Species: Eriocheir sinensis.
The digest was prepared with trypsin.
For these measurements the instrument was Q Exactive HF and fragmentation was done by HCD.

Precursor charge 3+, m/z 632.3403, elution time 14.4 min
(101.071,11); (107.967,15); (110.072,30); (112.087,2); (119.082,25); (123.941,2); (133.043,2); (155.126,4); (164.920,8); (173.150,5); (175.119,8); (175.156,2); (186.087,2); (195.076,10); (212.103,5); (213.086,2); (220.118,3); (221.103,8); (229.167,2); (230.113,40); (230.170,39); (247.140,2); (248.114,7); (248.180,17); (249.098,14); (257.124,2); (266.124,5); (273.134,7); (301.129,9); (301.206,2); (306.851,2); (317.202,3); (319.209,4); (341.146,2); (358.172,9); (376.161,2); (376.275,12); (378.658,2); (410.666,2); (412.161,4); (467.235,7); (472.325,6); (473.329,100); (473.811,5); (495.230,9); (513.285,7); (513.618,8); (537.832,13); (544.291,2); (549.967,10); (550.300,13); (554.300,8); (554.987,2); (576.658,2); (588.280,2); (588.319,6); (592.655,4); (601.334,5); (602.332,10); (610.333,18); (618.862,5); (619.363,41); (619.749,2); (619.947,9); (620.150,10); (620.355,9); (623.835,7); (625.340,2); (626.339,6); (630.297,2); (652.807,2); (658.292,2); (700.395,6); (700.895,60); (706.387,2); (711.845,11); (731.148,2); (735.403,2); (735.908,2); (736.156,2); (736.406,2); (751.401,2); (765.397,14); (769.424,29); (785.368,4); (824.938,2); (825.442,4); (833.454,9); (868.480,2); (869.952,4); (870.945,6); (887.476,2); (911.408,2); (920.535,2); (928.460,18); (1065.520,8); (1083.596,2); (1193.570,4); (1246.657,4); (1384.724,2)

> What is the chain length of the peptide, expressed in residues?
Its length is 11 residues.

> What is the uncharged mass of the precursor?
(m/z − 1.00728) × 3 = 1893.999 Da.

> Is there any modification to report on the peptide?
Yes, the peptide has a TMT 6/10/11-plex tag on K8 and a TMT 6/10/11-plex tag on K11.

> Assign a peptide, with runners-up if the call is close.
1. TQQHYYEK[+229.1629]DPK[+229.1629]: confident

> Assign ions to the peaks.
101.071 [immonium Q], 110.072 [immonium H], 212.103 [b2-H2O], 213.086 [b2-NH3], 230.113 [b2], 230.170 [intact tag], 257.124 [internal-QQ], 266.124 [internal-QH], 273.134 [internal-HY-CO], 301.129 [internal-HY], 341.146 [b3-NH3], 358.172 [b3], 376.275 [y1], 467.235 [a4], 473.329 [y2], 495.230 [b4], 513.285 [y8^3], 513.618 [y8^3 13C], 537.832 [y5^2], 602.332 [internal-EK[+229.1629]D], 619.363 [y6^2], 626.339 [precursor-H2O^3], 630.297 [a5], 658.292 [b5], 700.895 [y7^2], 711.845 [b9^2], 765.397 [internal-YEK[+229.1629]D], 769.424 [y8^2], 824.938 [y9-NH3^2], 825.442 [y9-NH3^2 13C], 833.454 [y9^2]